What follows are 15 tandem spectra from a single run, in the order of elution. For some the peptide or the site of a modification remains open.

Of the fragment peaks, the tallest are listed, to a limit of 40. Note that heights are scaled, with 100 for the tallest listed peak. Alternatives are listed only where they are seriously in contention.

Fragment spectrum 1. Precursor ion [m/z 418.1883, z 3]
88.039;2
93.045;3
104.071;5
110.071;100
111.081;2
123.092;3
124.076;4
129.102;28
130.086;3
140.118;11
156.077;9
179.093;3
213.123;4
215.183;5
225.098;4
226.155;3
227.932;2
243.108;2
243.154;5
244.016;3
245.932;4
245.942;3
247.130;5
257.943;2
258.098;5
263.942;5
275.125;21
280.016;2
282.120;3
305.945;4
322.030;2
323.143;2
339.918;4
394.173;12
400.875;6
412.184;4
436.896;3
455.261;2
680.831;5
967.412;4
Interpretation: HHHHHHHHH, strong, 90%
Precursor mass error: +1.8 ppm
Peak identities: imm(H) = 110.071 | y1 = 156.077 | a2 = 247.130 | b2 = 275.125 | b3-H2O = 394.173 | b3 = 412.184

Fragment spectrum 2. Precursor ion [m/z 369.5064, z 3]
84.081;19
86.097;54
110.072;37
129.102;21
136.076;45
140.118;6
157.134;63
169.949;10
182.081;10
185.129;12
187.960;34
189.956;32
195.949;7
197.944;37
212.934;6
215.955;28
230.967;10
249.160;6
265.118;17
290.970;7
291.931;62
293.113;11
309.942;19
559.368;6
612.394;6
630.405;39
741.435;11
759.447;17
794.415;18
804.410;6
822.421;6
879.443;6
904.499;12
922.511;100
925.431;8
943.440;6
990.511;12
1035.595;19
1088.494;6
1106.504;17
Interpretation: HTRDSPKCY, strong, 90%
Precursor mass error: -0.1 ppm
Organism: Homo sapiens
Peak identities: imm(K-NH3) = 84.081 | imm(H) = 110.072 | imm(Y) = 136.076 | y1 = 182.081 | b7-H2O = 804.410 | b7 = 822.421 | b8 = 925.431 | p = 1106.504

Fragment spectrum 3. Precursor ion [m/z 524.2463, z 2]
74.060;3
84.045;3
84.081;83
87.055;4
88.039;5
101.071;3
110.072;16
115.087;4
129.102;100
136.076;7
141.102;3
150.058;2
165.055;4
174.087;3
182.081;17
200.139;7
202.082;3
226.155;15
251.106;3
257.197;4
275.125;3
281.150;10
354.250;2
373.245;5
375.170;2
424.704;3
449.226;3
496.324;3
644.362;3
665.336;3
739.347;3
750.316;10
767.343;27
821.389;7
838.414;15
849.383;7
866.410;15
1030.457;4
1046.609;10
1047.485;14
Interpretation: NSKHNGEVY, strong, 90%
Precursor mass error: -0.1 ppm
Organism: Homo sapiens
Peak identities: imm(E-H2O) = 84.045 | imm(K-NH3) = 84.081 | a1 = 87.055 | imm(H) = 110.072 | imm(Y) = 136.076 | a2 = 174.087 | y1 = 182.081 | b2 = 202.082 | y2 = 281.150 | b7-H2O++ = 375.170 | b8-H2O++ = 424.704 | b4-H2O = 449.226 | a7 = 739.347 | b7-NH3 = 750.316 | b7 = 767.343 | a8 = 838.414 | b8-NH3 = 849.383 | b8 = 866.410 | p = 1047.485

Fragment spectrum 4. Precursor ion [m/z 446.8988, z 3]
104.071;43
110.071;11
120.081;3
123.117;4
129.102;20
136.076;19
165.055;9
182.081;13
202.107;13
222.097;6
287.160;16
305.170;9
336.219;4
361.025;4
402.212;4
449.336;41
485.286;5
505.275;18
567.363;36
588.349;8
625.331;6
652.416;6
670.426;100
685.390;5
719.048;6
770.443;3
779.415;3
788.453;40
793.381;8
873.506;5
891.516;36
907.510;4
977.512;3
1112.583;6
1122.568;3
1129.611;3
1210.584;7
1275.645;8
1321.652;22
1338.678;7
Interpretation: KIREDHKSYY, strong, 90%
Precursor mass error: +1.3 ppm
Organism: Homo sapiens
Peak identities: imm(H) = 110.071 | imm(Y) = 136.076 | y1 = 182.081 | b5-NH3 = 625.331 | b6 = 779.415 | b7 = 907.510 | b8-NH3 = 977.512 | y9 = 1210.584 | p = 1338.678

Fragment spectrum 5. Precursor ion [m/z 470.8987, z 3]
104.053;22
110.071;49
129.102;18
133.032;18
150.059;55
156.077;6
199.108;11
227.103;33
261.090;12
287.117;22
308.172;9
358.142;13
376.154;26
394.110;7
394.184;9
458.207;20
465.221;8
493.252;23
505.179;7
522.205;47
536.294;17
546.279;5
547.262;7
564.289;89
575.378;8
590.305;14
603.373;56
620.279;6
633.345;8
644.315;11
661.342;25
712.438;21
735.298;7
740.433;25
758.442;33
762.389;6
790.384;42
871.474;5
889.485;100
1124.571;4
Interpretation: KM[Oxidation]MDPRVLHHM, weak, 45% / KMM[Oxidation]DPRVLHHM, weak, 45%
Organism: Homo sapiens
Peak identities under the best match: imm(M) = 104.053 | imm(H) = 110.071 | y1 = 150.059 | y2 = 287.117 | internal M[Oxidation]MD = 394.110 | b4-CH4SO = 458.207 | p-NH3+++ = 465.221 | b4-NH3 = 505.179 | b4 = 522.205 | internal PRVLH = 603.373 | internal PRVLHH = 740.433 | y7 = 889.485 | b9 = 1124.571
Probably mixed in: VAHGQAPEM (2+, m/z 470.22): b3 = 308.172 | y3 = 376.154 | b5 = 493.252 | b6 = 564.289 | b7 = 661.342 | b8 = 790.384

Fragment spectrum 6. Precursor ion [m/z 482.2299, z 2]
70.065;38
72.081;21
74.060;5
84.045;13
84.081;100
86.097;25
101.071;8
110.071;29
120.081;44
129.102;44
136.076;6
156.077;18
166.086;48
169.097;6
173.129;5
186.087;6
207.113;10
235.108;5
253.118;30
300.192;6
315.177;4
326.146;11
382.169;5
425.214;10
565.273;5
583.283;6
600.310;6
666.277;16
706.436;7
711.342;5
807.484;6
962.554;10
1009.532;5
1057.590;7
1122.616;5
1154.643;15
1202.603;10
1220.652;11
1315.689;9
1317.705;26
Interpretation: TSHVSAQSF, very strong, 99%
Precursor mass error: -0.5 ppm
Organism: Homo sapiens
Peak identities: imm(V) = 72.081 | a1 = 74.060 | imm(Q-NH3) = 84.045 | imm(Q) = 101.071 | imm(H) = 110.071 | imm(F) = 120.081 | y1 = 166.086 | y2-H2O = 235.108 | y2 = 253.118 | b3 = 326.146 | b4 = 425.214 | b6-H2O = 565.273 | b6 = 583.283 | b7 = 711.342

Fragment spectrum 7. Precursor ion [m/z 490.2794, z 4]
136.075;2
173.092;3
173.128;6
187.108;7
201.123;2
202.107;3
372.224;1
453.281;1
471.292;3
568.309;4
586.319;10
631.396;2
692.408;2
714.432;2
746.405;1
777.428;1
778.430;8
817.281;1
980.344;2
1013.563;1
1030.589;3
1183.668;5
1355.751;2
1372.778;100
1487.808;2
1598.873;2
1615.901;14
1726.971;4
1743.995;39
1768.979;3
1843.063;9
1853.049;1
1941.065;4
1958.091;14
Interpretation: DVKKDFRSVRLRDLGPG, strong, 90%
Precursor mass error: +1.4 ppm
Organism: Homo sapiens
Peak identities: y2 = 173.092 | a2 = 187.108 | internal KKD = 372.224 | b4-H2O = 453.281 | b4 = 471.292 | b5-H2O = 568.309 | b5 = 586.319 | y12-NH3 = 1355.751 | y12 = 1372.778 | y13 = 1487.808 | b13-NH3 = 1598.873 | b13 = 1615.901 | y15-NH3 = 1726.971 | y15 = 1743.995 | b15-NH3 = 1768.979 | y16 = 1843.063 | p = 1958.091

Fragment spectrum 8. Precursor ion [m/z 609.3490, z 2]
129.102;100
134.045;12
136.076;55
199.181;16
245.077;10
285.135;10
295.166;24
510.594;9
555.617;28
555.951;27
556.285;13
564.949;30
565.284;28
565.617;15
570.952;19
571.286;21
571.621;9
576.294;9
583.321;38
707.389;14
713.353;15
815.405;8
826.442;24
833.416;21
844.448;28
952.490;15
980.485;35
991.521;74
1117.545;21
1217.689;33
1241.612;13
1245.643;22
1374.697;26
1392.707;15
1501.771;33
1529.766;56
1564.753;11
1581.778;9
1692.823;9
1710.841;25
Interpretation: ILPDRELSKF, weak, 60%
Peak identities: a2 = 199.181 | y8 = 991.521 | p = 1217.689
Probably mixed in: LPRTDYSFHKFHYL (3+, m/z 608.65): y2 = 295.166 | b5 = 583.321 | y5 = 707.389 | b7 = 833.416 | y6 = 844.448 | b8 = 980.485 | b9 = 1117.545 | y9 = 1241.612 | b10 = 1245.643 | b11 = 1392.707 | b12 = 1529.766 | b13 = 1692.823 | y13 = 1710.841

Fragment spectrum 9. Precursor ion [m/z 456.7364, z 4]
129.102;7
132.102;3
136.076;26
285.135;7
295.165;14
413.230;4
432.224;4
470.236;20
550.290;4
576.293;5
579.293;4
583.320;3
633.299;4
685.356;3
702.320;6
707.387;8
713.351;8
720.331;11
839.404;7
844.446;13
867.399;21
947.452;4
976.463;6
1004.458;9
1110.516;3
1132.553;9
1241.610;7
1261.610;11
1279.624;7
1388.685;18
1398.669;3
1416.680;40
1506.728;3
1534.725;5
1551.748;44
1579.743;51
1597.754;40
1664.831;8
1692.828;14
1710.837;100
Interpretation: LPRTDYSFHKFHYL, very strong, 99%
Precursor mass error: +0.6 ppm
Organism: Homo sapiens
Peak identities: y1 = 132.102 | imm(Y) = 136.076 | y2 = 295.165 | internal FHK = 413.230 | y3 = 432.224 | internal PRTD = 470.236 | internal HKFH = 550.290 | internal KFHY = 576.293 | y4 = 579.293 | b5 = 583.320 | internal PRTDY = 633.299 | y5 = 707.387 | internal PRTDYS = 720.331 | y6 = 844.446 | y9 = 1241.610 | a13 = 1664.831 | b13 = 1692.828 | y13 = 1710.837

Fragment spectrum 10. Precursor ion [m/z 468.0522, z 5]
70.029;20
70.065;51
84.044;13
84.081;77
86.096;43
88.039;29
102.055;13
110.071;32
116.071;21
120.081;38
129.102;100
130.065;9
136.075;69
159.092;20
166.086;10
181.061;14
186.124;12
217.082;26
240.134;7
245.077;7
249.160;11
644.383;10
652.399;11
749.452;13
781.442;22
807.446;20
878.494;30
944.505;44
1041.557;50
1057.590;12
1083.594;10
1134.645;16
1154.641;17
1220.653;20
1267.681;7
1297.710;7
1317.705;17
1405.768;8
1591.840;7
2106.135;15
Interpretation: DEKKFWGKYLYEIARRHP, strong, 90%
Precursor mass error: +0.9 ppm
Organism: Bos taurus
Peak identities: imm(P) = 70.065 | imm(E-H2O) = 84.044 | imm(K-NH3) = 84.081 | imm(L/I) = 86.096 | a1 = 88.039 | imm(E) = 102.055 | imm(H) = 110.071 | y1 = 116.071 | imm(F) = 120.081 | imm(Y) = 136.075 | imm(W) = 159.092 | internal GK = 186.124 | a2 = 217.082 | b2 = 245.077 | y6 = 749.452 | y7 = 878.494 | y8 = 1041.557 | y9 = 1154.641 | y10 = 1317.705

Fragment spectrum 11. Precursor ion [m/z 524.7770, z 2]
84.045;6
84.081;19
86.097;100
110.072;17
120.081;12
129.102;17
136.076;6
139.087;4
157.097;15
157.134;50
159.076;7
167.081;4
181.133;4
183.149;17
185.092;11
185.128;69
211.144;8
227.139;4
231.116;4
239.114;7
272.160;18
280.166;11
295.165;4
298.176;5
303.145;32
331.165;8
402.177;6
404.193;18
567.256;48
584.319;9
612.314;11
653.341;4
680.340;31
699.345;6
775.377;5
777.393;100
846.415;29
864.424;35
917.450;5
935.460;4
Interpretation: LASPIYTHF, very strong, 99%
Precursor mass error: +0.5 ppm
Organism: Homo sapiens
Peak identities: imm(L/I) = 86.097 | imm(H) = 110.072 | imm(F) = 120.081 | imm(Y) = 136.076 | internal SP-CO = 157.097 | a2 = 157.134 | internal AS = 159.076 | internal SP-H2O = 167.081 | internal PI-CO = 183.149 | internal SP = 185.092 | b2 = 185.128 | internal PI = 211.144 | internal TH = 239.114 | b3 = 272.160 | internal SPI-H2O = 280.166 | internal SPI = 298.176 | y2 = 303.145 | internal YTH = 402.177 | y3 = 404.193 | y4 = 567.256 | internal PIYTH = 612.314 | y5 = 680.340 | y6 = 777.393 | y7-H2O = 846.415 | y7 = 864.424 | y8-H2O = 917.450 | y8 = 935.460

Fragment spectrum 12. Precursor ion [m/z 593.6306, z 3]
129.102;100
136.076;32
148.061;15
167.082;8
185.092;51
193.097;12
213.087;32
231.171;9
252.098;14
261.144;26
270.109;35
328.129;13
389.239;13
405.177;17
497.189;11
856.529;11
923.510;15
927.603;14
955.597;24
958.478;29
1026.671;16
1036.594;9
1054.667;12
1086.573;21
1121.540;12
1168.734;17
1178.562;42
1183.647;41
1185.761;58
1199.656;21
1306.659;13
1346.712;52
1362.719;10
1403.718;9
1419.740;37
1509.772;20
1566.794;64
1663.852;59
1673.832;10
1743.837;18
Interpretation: DPGYYTYRNFLKIE, very strong, 99%
Precursor mass error: +1.4 ppm
Organism: Homo sapiens
Peak identities: imm(Y) = 136.076 | y1 = 148.061 | a2 = 185.092 | b2 = 213.087 | b3-H2O = 252.098 | y2 = 261.144 | b3 = 270.109 | y3 = 389.239 | y9 = 1183.647 | y10 = 1346.712 | y11 = 1509.772 | y12 = 1566.794 | y13 = 1663.852

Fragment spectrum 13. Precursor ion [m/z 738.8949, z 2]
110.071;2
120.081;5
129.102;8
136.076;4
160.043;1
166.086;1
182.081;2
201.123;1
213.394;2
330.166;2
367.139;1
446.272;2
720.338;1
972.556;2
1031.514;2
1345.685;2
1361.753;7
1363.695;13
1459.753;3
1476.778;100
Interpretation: DIFERIAGEASRL, strong, 90%
Precursor mass error: +1.4 ppm
Peak identities: imm(F) = 120.081 | a2 = 201.123 | y4 = 446.272 | y9 = 972.556 | b9 = 1031.514 | b12 = 1345.685 | y12 = 1361.753 | p = 1476.778

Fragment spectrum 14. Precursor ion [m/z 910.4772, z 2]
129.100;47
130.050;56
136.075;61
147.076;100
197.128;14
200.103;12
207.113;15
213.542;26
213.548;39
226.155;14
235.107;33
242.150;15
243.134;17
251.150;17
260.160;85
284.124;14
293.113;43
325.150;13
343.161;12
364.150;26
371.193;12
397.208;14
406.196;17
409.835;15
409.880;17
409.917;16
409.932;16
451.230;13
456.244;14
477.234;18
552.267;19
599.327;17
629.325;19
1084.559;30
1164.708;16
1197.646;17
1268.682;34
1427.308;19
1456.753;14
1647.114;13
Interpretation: EVNIKTAEAQLAYELQ, strong, 90%
Precursor mass error: +1.9 ppm
Organism: Homo sapiens
Peak identities: y1-NH3 = 130.050 | imm(Y) = 136.075 | y1 = 147.076 | internal AQ = 200.103 | internal AY-CO = 207.113 | internal AY = 235.107 | y2-H2O = 242.150 | y2-NH3 = 243.134 | y2 = 260.160 | internal YE = 293.113 | b3-H2O = 325.150 | b3 = 343.161 | internal AYE = 364.150 | y3-H2O = 371.193 | internal YEL = 406.196 | b4 = 456.244 | internal LAYE = 477.234 | y4 = 552.267 | b11++ = 599.327 | b10 = 1084.559 | b11 = 1197.646 | b12 = 1268.682

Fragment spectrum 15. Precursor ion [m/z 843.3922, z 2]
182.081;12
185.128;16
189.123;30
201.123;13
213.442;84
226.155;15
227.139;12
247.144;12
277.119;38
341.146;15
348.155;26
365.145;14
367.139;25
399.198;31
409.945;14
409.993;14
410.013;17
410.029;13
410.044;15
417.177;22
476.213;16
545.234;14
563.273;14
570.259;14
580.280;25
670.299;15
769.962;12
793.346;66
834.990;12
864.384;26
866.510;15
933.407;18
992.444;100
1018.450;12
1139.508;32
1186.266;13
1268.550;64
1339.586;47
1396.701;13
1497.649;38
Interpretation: DSGRDYVAQFEASALG, strong, 90%
Precursor mass error: +0.3 ppm
Organism: Bos taurus
Peak identities: internal AL = 185.128 | y2 = 189.123 | internal FE = 277.119 | internal FEA = 348.155 | internal AQFE = 476.213 | b10++ = 570.259 | b12++ = 670.299 | b7 = 793.346 | b8 = 864.384 | b9 = 992.444 | b10 = 1139.508 | b11 = 1268.550 | b12 = 1339.586 | b14 = 1497.649

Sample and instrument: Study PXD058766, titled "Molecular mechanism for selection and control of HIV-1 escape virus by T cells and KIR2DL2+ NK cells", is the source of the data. The study covers Homo sapiens and Human immunodeficiency virus 1. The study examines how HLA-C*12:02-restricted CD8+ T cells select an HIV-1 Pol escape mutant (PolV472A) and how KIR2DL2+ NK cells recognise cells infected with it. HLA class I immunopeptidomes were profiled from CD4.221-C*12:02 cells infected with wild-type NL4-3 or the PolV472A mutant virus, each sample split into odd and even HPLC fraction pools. The sample: strain: CD4.221-C*12:02; material: B lymphoblastoid cells; treatment: HIV-1 NL4-3 PolV472A infection; genotype: virus Pol V472A mutant; time: 3 days post infection; extract: HLA class I peptides (W6/32 immunoprecipitation); fraction: even fraction pool. Digestion protocol: none (no protease). The mass spectrometer used for acquisition was Q Exactive HF.